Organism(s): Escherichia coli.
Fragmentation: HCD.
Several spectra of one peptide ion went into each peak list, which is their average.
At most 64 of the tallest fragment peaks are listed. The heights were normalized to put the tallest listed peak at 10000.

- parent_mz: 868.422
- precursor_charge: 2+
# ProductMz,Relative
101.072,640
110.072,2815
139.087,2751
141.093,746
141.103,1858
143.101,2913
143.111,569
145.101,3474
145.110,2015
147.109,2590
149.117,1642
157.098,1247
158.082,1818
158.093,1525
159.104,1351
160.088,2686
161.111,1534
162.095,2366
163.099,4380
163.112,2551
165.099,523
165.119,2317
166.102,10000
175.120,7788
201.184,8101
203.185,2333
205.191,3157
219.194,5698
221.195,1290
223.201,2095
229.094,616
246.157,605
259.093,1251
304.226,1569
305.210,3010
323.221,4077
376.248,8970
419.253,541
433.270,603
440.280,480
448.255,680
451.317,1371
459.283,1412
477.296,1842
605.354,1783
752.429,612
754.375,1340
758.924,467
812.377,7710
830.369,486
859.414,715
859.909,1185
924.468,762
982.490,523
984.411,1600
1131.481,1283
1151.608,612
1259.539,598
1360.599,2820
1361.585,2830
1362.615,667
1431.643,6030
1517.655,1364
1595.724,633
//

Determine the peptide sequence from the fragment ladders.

The precursor has m/z 868.422 and charge 2+, which gives a neutral mass of 1734.829 Da.

The y series is read from the C-terminus and starts from water plus a proton (19.018):
y1 175.120: +156.102 = R
y2 246.157: +71.037 = A
y4 448.255: +202.098 = tentatively T + T
y? 812.377: +364.122 = a gap, not read here
y? 984.411: +172.034 = a gap (could be D + G, in either order)
y? 1131.481: +147.070 = F
y? 1259.539: +128.058 = Q
y? 1360.599: +101.060 = T
From the last y ion to the intact peptide (MH+): 375.24 = A with the terminal +304.21

b series read N-terminus first; origin at a proton (1.007):
b1 376.248: +375.241 = A with the terminal +304.21
b2 477.296: +101.048 = T
b3 605.354: +128.058 = Q
b4 752.429: +147.075 = F
b6 924.468: +172.039 = a gap (could be D + G, in either order)

From these steps alone: (+304.21)-ATQF<gap 172.039><gap 364.122><gap 202.098>AR.

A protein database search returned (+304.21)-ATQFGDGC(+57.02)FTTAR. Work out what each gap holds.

- GD: calculated 172.048, observed 172.039
- GC(+57.02)F: calculated 364.121, observed 364.122
- TT: calculated 202.095, observed 202.098
The whole peptide comes to 1734.830 Da, against 1734.829 measured.

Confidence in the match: confident
Identified fragments: y1+ 175.120, y2+ 246.157, y4+ 448.255, y7+ 812.377, y9+ 984.411, y10+ 1131.481, y11+ 1259.539, y12+ 1360.599, b1+ 376.248, b2+ 477.296, b3+ 605.354, b4+ 752.429, b6+ 924.468, y1-NH3+ 158.093, b2-H2O+ 459.283, precursor-H2O++ 859.414, precursor-NH3++ 859.909, immonium Q 101.072, cleaved tag 305.210, y12+ isotope 1361.585